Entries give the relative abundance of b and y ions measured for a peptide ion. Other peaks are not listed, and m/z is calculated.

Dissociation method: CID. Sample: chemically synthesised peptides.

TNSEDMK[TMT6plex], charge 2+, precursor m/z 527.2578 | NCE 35
216.098 35 b2
303.130 13 b3
376.276 100 y1
419.713 11 y5^2
432.173 18 b4
476.734 10 y6^2
507.316 54 y2
547.199 22 b5
622.343 77 y3
678.240 19 b6
751.386 28 y4
838.418 90 y5

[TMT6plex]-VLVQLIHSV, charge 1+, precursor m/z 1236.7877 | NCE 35
442.323 6 b2
541.391 11 b3
669.450 29 b4
696.404 2 y6
782.534 64 b5
795.472 1 y7
895.618 100 b6
908.556 6 y8
1032.677 50 b7
1119.709 44 b8

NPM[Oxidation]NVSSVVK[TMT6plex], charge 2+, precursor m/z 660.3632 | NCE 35
359.138 5 b3
376.276 39 y1
424.276 1 y6^2
473.181 6 b4
475.344 46 y2
554.815 16 y8^2
572.250 20 b5
574.413 15 y3
603.342 100 y9^2
746.314 3 b7
748.477 40 y5
845.382 57 b8
847.545 16 y6
944.451 13 b9
961.588 9 y7
1108.623 2 y8

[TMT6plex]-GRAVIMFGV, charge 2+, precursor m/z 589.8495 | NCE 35
175.108 3 y2
287.192 2 b1
307.203 6 b4^2
322.176 10 y3
363.745 15 b5^2
429.265 62 b6^2
443.293 8 b2
446.757 1 y8^2
453.217 4 y4
502.799 100 b7^2
514.330 3 b3
531.310 84 b8^2
566.301 5 y5
613.398 7 b4
726.482 20 b5
857.523 39 b6
892.507 1 y8
1004.591 13 b7
1061.613 5 b8

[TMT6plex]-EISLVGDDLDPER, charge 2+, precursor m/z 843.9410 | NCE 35
359.213 8 b1
401.214 76 y3
472.297 7 b2
516.241 1 y4
559.329 8 b3
629.325 18 y5
672.413 14 b4
744.352 20 y6
771.481 21 b5
828.503 3 b6
916.401 10 y8
943.530 29 b7
1015.469 7 y9
1058.557 34 b8
1128.553 3 y10
1171.641 4 b9
1215.585 8 y11
1286.668 100 b10
1328.669 6 y12
1512.763 3 b12

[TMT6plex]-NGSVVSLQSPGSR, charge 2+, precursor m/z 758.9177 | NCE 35
316.162 9 y6^2
319.172 2 y3
344.213 31 b1
372.704 2 y7^2
401.235 18 b2
416.225 59 y4
488.267 55 b3
503.257 38 y5
515.288 1 y10^2
558.804 4 y11^2
587.335 91 b4
631.316 24 y6
686.403 100 b5
744.400 98 y7
773.435 43 b6
831.432 90 y8
886.520 30 b7
930.500 84 y9
1014.578 75 b8
1029.569 35 y10
1101.610 89 b9
1116.601 24 y11
1173.622 54 y12
1255.684 5 b11
1342.716 26 b12